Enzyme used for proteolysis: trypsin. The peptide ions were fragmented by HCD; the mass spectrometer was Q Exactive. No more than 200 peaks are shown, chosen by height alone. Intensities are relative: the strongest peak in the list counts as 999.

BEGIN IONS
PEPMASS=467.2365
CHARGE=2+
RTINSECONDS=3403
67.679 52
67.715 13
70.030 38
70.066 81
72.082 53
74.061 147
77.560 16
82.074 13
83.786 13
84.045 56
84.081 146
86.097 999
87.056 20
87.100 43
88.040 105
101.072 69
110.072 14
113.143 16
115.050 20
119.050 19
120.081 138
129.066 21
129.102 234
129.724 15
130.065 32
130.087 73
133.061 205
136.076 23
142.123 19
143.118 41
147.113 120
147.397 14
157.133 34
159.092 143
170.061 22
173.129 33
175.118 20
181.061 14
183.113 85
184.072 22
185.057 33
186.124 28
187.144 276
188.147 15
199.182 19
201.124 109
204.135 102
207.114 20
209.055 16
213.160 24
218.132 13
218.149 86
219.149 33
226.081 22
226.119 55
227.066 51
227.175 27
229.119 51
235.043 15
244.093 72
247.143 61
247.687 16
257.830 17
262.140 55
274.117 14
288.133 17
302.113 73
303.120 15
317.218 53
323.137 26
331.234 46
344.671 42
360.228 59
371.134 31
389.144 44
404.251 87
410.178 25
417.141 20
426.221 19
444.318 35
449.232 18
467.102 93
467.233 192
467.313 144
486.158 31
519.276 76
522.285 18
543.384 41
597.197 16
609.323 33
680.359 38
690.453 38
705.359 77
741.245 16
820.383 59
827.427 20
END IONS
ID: LDWDSLGK [0.99]
PTMs: none
Molecular formula: C42H64N10O14
Calculated mass: 932.4603 Da
Mass error: -2.0 ppm
Intensity explained: 44%
Backbone bonds with an ion: 7 of 7
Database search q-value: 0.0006
Observed mass: 932.458 Da
Stretches of unproven order: none
Peak annotations: 86.10 (imm L/I); 129.10 (y(1)-H2O); 84.08 (imm K-NH3); 159.09 (imm W); 147.11 (y(1)); 201.12 (a(2)); 88.04 (imm D); 204.14 (y(2)); 404.25 (y(4)); 705.36 (y(6)); 519.28 (y(5)); 130.09 (y(1)-NH3); 820.38 (y(7)); 317.22 (y(3)); 229.12 (b(2)); 389.14 (internal-WDS); 87.10 (imm L/I M+1); 344.67 (y(6)-NH3(2+)); 371.13 (internal-WDS-H2O); 186.12 (y(2)-H2O); 417.14 (internal-DWD)